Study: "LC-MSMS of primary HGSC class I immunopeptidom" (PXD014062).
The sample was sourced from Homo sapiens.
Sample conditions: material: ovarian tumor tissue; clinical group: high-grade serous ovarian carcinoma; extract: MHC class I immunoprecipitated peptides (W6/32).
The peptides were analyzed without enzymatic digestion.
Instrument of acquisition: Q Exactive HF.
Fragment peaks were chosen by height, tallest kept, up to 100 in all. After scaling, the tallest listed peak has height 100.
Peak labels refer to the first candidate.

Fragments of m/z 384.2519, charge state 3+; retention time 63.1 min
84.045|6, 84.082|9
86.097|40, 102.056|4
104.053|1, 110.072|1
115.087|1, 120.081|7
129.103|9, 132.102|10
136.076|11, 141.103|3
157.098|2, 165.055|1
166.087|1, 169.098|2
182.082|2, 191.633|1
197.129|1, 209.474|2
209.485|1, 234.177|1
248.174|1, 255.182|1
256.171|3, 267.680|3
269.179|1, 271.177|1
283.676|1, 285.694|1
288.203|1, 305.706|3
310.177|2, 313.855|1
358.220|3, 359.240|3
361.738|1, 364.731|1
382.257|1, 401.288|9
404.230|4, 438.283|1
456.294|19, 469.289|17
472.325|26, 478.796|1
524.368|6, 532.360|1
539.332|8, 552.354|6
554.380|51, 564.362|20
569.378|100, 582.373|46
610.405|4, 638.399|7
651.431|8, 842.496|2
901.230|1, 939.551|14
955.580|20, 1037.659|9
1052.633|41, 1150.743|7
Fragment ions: y1 +L 132.102, y2 +R 288.203, y3 +L 401.288, y4 +A 472.325, y5 +P 569.378, y9 2+ 532.360, b4 469.289, b5 +L 582.373, y2-NH3 271.177, y5-NH3 552.354, b5-H2O 564.362, a2 157.098, a5 554.380, precursor 1150.743, int. PA-CO 141.103, int. PA 169.098, int. PRK 382.257, int. PALR 438.283, K-NH3 immonium 84.082, L/I immonium 86.097
What it could be:
- SPRKLPALRL: very strong
PTMs: none | Formula: C52H95N17O12 | Theoretical neutral mass: 1149.7346 Da | Matched intensity: 62% | Backbone bonds with an ion: 7 of 9 | Source protein: Mediator of RNA polymerase II transcription subunit 25 (MED25, Q71SY5) | Protein positions: 184-193 | Protein's organism: Homo sapiens | Observed mass: 1149.734 Da